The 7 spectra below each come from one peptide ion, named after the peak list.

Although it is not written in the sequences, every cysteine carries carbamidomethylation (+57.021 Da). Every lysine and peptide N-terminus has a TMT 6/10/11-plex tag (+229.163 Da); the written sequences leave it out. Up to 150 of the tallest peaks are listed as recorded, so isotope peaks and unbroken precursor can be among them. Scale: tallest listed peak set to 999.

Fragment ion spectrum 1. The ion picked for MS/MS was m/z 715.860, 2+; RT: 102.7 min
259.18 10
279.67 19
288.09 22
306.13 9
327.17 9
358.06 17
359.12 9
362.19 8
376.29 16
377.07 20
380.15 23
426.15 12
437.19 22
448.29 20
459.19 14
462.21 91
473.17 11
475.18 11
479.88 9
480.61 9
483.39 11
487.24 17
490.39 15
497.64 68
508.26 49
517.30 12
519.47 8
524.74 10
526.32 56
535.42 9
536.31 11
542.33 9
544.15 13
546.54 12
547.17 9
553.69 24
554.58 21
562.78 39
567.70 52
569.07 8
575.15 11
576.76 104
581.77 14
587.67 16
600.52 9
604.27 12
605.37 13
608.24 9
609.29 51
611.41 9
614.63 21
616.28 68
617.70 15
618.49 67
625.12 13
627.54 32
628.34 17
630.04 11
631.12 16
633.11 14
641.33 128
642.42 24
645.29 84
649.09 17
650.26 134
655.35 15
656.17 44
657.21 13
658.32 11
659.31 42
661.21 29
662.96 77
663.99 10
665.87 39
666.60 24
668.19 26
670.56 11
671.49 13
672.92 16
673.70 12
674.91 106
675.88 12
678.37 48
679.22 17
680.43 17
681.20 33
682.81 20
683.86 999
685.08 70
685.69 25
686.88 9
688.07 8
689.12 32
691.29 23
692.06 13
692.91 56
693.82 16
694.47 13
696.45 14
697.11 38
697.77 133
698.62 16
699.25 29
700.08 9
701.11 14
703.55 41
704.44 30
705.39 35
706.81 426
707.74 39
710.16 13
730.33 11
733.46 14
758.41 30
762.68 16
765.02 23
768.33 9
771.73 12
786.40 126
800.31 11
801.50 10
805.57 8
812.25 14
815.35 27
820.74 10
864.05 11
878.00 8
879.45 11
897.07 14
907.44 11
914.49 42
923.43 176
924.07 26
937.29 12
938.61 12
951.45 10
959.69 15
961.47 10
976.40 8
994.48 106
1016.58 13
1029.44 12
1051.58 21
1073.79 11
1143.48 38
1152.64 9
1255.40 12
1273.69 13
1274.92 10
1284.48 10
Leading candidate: QEEGLHAGTM[Oxidation]L
Match confidence: 0.99
Lower-ranked matches: none found
Identified fragments:
380.15  y3
437.19  y4
462.21  b6^2
508.26  y5
576.76  b9^2
616.28  b3
641.33  b10-H2O^2
645.29  y6
650.26  b10^2
706.81  parent-H2O^2
786.40  b5
815.35  y8
923.43  b6
994.48  b7
1051.58  b8

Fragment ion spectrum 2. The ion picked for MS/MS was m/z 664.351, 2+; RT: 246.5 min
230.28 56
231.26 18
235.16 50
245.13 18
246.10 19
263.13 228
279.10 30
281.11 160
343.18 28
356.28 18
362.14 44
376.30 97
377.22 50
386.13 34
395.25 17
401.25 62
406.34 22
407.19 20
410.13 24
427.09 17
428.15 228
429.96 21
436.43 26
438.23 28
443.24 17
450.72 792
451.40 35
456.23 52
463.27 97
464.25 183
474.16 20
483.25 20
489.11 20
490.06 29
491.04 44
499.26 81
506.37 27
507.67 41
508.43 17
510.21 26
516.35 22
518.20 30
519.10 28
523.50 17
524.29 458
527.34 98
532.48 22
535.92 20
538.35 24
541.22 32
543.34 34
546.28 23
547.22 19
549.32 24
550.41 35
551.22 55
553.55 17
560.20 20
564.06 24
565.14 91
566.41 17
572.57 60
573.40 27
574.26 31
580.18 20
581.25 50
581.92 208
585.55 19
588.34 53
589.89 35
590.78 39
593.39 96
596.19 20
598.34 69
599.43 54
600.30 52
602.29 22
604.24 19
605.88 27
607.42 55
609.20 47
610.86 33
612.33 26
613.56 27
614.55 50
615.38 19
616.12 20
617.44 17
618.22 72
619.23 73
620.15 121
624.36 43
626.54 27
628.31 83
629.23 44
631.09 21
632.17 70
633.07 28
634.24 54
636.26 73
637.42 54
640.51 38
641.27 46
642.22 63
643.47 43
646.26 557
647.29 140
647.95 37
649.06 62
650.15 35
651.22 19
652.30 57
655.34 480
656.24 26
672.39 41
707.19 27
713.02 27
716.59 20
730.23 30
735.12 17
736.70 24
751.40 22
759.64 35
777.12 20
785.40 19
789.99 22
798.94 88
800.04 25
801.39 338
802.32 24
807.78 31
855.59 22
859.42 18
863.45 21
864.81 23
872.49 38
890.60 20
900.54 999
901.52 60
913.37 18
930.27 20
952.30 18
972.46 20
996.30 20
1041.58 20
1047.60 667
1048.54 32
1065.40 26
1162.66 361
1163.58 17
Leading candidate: LLSEEVFDF
Match confidence: 0.99
Lower-ranked matches: none found
Identified fragments:
263.13  y2-H2O
281.11  y2
343.18  b1
410.13  y3-H2O
428.15  y3
527.34  y4
543.34  b3
655.34  parent-H2O^2
672.39  b4
801.39  b5
802.32  b5 isotope
900.54  b6
901.52  b6 isotope
1047.60  b7
1048.54  b7 isotope
1162.66  b8
1163.58  b8 isotope

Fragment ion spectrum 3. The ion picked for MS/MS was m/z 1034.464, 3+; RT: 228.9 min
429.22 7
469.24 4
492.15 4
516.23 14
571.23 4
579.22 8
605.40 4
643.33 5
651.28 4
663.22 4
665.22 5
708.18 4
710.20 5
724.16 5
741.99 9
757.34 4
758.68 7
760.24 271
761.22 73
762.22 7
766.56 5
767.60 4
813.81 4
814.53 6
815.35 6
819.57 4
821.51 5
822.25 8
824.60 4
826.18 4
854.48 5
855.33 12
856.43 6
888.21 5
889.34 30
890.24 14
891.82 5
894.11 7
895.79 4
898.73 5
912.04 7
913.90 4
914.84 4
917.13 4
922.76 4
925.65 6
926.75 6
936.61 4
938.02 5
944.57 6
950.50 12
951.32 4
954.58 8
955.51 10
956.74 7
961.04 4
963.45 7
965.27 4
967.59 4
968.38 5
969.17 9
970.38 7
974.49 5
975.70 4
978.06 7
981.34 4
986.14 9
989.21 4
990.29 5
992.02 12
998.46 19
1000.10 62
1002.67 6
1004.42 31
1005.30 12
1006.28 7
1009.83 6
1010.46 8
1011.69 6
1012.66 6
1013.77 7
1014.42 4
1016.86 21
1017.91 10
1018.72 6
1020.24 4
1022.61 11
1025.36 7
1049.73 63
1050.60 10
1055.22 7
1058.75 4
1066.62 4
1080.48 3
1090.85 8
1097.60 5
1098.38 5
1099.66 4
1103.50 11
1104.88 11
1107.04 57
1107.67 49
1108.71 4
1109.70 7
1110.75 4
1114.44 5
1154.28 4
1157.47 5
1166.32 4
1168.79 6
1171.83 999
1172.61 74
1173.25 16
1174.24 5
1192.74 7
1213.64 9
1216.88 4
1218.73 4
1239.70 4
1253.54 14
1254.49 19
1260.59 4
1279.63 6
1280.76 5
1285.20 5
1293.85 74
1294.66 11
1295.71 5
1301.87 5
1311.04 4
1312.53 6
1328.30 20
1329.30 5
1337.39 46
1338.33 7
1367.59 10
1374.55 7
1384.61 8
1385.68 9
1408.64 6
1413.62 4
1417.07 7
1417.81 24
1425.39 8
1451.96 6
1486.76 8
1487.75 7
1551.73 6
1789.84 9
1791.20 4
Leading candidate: FLCDEGAGISGDYIDRVDEPFSCSY
Match confidence: 0.90
Lower-ranked matches: none found
Identified fragments:
760.24  y6
761.22  y6 isotope
889.34  y7
890.24  y7 isotope
1000.10  b16^2
1004.42  y8
1005.30  y8 isotope
1049.73  b17^2
1107.04  b18^2
1171.83  b19^2
1293.85  b21^2
1337.39  b22^2

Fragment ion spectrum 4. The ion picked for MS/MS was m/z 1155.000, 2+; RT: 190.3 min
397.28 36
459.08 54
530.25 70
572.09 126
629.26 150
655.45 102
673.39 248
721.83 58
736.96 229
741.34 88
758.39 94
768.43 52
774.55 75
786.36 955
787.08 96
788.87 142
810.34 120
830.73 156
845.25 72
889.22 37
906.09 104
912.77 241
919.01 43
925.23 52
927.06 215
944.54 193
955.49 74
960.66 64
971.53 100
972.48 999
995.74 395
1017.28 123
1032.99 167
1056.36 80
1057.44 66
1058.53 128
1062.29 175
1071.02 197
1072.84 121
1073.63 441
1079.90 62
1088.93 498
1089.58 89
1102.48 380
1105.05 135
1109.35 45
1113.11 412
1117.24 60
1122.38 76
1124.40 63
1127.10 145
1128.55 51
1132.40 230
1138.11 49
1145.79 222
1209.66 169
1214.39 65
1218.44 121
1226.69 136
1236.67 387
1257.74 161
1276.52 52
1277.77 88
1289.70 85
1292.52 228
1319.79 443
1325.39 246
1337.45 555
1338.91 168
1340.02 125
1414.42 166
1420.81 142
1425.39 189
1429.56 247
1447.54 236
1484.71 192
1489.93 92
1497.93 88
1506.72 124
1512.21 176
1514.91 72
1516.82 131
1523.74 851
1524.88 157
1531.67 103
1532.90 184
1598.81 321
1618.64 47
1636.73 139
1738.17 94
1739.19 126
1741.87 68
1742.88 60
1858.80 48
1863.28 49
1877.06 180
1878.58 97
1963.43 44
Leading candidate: DNLTLWTSDQQDDDGGEGN
Match confidence: 0.99
Lower-ranked matches: none found
Identified fragments:
459.08  b2
530.25  y6-H2O
572.09  b3
655.45  b4-H2O
673.39  b4
758.39  a5
768.43  b5-H2O
786.36  b5
889.22  y9-NH3
906.09  y9
944.54  a6
955.49  b6-NH3
972.48  b6
1017.28  y10-NH3
1073.63  b7
1218.44  y12-H2O
1236.67  y12
1257.74  b9-H2O
1337.45  y13
1514.91  b11-NH3
1523.74  y14
1524.88  y14 isotope
1531.67  b11
1618.64  y15-H2O
1636.73  y15
1858.80  b14-H2O

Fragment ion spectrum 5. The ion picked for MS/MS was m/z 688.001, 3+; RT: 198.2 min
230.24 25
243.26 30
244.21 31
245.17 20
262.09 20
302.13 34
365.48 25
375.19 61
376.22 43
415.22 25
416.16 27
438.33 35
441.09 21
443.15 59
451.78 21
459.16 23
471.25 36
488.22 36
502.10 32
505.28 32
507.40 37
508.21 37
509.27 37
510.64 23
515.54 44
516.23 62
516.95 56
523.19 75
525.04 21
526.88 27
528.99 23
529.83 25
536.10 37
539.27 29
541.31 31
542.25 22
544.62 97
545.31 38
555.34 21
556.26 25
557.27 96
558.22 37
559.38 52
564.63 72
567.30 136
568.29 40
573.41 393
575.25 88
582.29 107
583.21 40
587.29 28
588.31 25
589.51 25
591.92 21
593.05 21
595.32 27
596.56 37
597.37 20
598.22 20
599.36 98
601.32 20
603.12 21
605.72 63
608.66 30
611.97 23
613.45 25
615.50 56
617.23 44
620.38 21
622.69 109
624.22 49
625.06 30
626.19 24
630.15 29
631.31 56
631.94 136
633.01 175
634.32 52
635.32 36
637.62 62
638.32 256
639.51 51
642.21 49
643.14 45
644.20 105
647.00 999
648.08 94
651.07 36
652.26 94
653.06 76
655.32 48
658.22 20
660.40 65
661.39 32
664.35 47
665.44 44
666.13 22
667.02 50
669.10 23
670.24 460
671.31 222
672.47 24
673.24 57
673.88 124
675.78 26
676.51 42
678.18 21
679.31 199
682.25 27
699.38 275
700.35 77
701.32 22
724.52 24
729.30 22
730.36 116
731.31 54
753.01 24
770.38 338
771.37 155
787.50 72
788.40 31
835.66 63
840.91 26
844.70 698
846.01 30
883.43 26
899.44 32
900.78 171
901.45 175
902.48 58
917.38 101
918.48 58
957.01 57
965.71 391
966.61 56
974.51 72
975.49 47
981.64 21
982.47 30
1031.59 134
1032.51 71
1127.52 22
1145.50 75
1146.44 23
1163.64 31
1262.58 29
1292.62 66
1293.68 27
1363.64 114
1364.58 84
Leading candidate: DATNVGDEGGFAPNILEN
Match confidence: 0.90
Lower-ranked matches: none found
Identified fragments:
262.09  y2
375.19  y3
416.16  b2
488.22  y4
544.62  b9^2
573.41  b10^2
631.31  b4
647.00  b11^2
699.38  y6
700.35  y6 isotope
730.36  b5
731.31  b5 isotope
770.38  y7
771.37  y7 isotope
787.50  b6
788.40  b6 isotope
844.70  b15^2
900.78  b16^2
917.38  y8
918.48  y8 isotope
965.71  b17^2
974.51  y9
975.49  y9 isotope
1031.59  y10 or b8
1145.50  b10
1146.44  b10 isotope
1292.62  b11
1293.68  b11 isotope
1363.64  b12
1364.58  b12 isotope

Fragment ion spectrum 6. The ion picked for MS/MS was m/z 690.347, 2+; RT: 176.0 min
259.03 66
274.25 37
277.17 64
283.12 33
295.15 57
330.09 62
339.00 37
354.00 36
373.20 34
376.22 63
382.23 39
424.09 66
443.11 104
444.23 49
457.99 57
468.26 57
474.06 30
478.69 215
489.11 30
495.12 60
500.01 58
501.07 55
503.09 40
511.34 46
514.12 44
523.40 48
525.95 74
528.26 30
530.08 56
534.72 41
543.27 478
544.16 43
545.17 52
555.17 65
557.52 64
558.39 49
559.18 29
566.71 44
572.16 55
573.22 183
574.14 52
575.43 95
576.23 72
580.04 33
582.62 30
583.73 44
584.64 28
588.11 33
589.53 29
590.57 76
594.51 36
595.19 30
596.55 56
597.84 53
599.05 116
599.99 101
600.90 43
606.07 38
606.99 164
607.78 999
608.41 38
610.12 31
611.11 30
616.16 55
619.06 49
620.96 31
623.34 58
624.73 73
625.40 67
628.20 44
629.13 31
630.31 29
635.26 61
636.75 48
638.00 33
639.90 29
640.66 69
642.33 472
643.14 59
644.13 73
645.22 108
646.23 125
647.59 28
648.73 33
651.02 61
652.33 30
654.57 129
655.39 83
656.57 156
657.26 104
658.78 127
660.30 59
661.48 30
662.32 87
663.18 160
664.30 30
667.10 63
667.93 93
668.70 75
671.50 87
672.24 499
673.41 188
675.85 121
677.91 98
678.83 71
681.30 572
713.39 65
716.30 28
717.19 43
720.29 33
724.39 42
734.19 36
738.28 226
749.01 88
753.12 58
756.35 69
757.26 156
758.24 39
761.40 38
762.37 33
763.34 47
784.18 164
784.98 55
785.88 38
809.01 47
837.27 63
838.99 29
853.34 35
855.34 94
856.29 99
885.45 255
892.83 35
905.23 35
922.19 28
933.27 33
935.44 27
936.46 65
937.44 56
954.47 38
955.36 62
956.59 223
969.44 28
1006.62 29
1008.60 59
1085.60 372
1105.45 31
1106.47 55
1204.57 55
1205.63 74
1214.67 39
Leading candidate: EALVDQAEEF
Match confidence: 0.99
Lower-ranked matches: none found
Identified fragments:
295.15  y2
424.09  y3
495.12  y4
543.27  b3
544.16  b3 isotope
642.33  b4
643.14  b4 isotope
681.30  parent-H2O^2
720.29  y6-H2O
738.28  y6
757.26  b5
758.24  b5 isotope
885.45  b6
956.59  b7
1085.60  b8
1214.67  b9

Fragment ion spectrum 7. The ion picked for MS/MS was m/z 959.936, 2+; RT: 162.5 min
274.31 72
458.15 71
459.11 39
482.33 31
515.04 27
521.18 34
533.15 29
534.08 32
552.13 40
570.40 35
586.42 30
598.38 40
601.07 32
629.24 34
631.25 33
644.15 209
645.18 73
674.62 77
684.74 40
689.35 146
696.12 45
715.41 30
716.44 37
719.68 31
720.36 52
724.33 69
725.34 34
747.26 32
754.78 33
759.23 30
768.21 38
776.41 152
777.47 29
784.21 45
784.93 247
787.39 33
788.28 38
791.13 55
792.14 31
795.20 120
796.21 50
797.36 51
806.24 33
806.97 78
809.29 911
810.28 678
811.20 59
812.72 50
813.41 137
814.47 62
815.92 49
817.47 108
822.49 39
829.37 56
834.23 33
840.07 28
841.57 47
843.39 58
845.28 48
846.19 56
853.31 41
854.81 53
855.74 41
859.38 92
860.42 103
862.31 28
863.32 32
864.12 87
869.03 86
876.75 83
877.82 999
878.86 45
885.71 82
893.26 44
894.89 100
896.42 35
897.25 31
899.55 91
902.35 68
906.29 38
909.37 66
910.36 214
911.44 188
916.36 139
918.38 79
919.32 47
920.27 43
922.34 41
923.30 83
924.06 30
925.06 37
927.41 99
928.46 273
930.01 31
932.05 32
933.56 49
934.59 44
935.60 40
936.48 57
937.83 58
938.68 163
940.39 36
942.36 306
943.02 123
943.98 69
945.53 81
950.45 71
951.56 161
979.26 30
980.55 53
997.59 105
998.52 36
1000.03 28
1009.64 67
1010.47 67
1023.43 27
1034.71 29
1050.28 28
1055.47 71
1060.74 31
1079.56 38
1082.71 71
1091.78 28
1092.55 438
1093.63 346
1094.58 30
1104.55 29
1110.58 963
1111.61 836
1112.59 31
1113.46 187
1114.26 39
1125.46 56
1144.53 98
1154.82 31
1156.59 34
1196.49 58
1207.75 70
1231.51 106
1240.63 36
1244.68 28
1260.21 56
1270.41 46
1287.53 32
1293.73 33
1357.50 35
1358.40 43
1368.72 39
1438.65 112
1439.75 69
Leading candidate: HDELADSLPCAEGEF
Match confidence: 0.99
Lower-ranked matches: none found
Identified fragments:
482.33  b2
552.13  y5
724.33  b4
725.34  b4 isotope
795.20  b5
796.21  b5 isotope
809.29  y7
877.82  b14^2
910.36  b6
922.34  y8
997.59  b7
998.52  b7 isotope
1092.55  b8-H2O
1093.63  b8-H2O isotope
1110.58  b8
1111.61  b8 isotope
1438.65  b11
1439.75  b11 isotope

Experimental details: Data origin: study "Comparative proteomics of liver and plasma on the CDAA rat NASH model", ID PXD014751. Sampled organism(s): Rattus norvegicus. Rats were fed a choline-deficient L-amino acid-defined (CDAA) diet with cholesterol to induce NASH or a choline-supplemented (CSAA) control diet, and liver and plasma were profiled by TMT proteomics at 12 weeks to find fibrosis-predictive plasma biomarkers. Healthy and diseased animals were distributed equally across TMT plexes, and the results were integrated with liver RNA-Seq and histology. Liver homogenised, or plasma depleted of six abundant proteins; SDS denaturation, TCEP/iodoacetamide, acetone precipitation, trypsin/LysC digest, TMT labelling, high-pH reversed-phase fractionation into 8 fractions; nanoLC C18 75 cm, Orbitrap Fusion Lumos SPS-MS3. Sample conditions: strain: Han Wistar (RjHan:WI); time: 12 weeks on diet; diet: CDAA and CSAA animals mixed in one TMT plex. The protease used was trypsin. The fragmentation method was CID, and the measurements were made on Orbitrap Fusion Lumos. Fragments were measured at unit resolution, so match them within 0.5 m/z.